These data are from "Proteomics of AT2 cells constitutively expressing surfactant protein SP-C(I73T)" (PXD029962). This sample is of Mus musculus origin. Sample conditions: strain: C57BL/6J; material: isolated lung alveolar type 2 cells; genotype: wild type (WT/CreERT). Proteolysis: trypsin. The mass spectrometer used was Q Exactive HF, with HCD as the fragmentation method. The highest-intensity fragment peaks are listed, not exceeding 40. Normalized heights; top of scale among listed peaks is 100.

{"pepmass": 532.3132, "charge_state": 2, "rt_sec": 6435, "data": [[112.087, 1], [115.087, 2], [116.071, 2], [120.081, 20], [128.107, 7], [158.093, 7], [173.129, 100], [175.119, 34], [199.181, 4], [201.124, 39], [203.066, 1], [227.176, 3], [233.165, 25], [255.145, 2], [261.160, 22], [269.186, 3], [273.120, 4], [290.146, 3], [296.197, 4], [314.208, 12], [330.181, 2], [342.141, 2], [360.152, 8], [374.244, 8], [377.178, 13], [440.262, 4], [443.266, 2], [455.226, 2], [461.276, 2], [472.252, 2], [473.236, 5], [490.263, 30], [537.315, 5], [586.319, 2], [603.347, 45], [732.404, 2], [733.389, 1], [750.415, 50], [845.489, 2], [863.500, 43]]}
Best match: SILFLLSDR (confidence 0.99)
PTMs: none | Theoretical neutral mass: 1062.6073 Da | Mass error: +4.2 ppm | Backbone bonds with an ion: 7 of 8 | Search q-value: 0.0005 | Protein match: Carbonyl reductase [NADPH] 2 (Cbr2, P08074) | Position in protein: 218-226 | Protein's organism: Mus musculus | Termini: one end was not made by the enzyme | Order not shown by the fragments: S1-I2
What each peak is: R-NH3 immonium 112.087, F immonium 120.081, y1-NH3 158.093, a2 173.129, y1 175.119, int(IL-CO) 199.181, b2 201.124, int(SD) 203.066, int(IL) 227.176, int(LF-CO) 233.165, int(LF) 261.160, y2-NH3 273.120, y2 290.146, b3-H2O 296.197, b3 314.208, y3-NH3 360.152, int(ILF) 374.244, y3 377.178, b4-H2O 443.266, b4 461.276, y4-H2O 472.252, y4-NH3 473.236, y4 490.263, y5-NH3 586.319, y5 603.347, y6-H2O 732.404, y6-NH3 733.389, y6 750.415, y7-H2O 845.489, y7 863.500